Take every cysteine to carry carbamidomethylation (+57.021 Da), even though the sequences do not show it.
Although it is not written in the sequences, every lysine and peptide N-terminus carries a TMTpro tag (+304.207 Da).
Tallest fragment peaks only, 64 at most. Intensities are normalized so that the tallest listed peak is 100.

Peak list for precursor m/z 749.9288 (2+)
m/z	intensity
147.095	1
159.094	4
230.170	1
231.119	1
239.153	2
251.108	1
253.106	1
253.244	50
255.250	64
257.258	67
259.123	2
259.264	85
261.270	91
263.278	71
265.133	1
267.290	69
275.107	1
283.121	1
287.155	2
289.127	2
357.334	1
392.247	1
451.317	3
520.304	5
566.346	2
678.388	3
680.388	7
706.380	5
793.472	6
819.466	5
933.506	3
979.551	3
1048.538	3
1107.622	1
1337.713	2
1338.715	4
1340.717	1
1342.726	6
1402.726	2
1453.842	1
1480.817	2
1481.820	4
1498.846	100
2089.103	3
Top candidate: SQWLNDK 0.90
Monoisotopic mass: 1497.8437 Da; Intensity explained: 22%; Neutral mass: 1497.843 Da; Order taken from the database: none
Ions assigned: immonium W = 159.094, b1 = 392.247, y1 = 451.317, b2 = 520.304, y2 = 566.346, a3 = 678.388, y3 = 680.388, b3 = 706.380, y4 = 793.472, b4 = 819.466, b5 = 933.506, y5 = 979.551, b6 = 1048.538, prec = 1498.846

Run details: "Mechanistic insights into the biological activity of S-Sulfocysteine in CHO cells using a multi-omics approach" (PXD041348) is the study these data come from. Sampled organism(s): Cricetulus griseus. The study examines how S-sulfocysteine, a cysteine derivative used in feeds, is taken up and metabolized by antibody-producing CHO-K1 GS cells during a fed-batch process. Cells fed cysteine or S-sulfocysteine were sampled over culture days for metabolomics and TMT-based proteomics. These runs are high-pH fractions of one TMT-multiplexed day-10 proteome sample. Sample conditions: run type: fraction series; strain: CHO-K1 GS; material: cells; extract: tryptic peptides, high pH reversed-phase fraction; fraction: fraction 3. Digestion protease: trypsin. Mass spectrometer: timsTOF Pro.